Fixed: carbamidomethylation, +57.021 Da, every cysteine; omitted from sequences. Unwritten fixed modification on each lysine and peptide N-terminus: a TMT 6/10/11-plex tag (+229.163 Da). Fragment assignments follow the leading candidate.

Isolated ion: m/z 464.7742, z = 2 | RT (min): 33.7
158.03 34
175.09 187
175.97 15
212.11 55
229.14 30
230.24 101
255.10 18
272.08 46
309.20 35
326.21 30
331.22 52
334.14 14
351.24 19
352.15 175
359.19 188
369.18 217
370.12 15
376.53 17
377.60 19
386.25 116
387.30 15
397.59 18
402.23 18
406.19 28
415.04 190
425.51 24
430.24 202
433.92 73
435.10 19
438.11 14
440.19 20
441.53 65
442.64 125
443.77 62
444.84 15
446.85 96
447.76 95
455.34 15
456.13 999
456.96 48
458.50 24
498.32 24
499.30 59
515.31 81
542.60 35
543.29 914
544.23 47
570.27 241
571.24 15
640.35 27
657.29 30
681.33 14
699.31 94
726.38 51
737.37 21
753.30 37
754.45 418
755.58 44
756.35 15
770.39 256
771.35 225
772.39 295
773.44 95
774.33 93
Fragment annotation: 175.09 (y1 +R), 386.25 (y4 +PGG), 499.30 (y5 +L), 570.27 (y6 +A), 359.19 (b1 +E), 430.24 (b2 +A), 543.29 (b3 +L), 640.35 (b4 +P), 754.45 (b6 +GG), 158.03 (y1-NH3), 272.08 (y3-NH3), 369.18 (y4-NH3), 331.22 (a1), 515.31 (a3), 726.38 (a6), 456.13 (precursor-H2O++), 370.12 (y4-NH3 13C), 387.30 (y4 13C), 544.23 (b3 13C), 571.24 (y6 13C), 755.58 (b6 13C)
Putative peptide: EALPGGR
Match confidence: probable
Could also be: none close
Calculated mass: 927.5341 Da; Error: -0.2 ppm; Bond coverage: 5 of 6; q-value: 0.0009; Source protein: Nuclear receptor subfamily 0 group B member 1 (NR0B1, P51843); Taxon: Homo sapiens; Precursor neutral mass: 927.534 Da; Order taken from the database: none

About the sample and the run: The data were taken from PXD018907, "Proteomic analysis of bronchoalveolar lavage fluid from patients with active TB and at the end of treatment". Organism of origin: Homo sapiens. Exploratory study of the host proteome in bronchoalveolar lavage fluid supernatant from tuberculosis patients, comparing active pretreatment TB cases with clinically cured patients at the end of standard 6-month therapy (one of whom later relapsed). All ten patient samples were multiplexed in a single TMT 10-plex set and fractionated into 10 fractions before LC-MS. Conditions of this sample: material: bronchoalveolar lavage fluid supernatant; mixed groups: active TB pretreatment and end of treatment in one TMT set; extract: albumin and IgG depleted, C18 StageTip fractionated peptides; fraction: fraction 2. Digested with trypsin. Measured on Orbitrap Fusion Lumos (CID). Expect fragment mass errors of up to 0.5 m/z.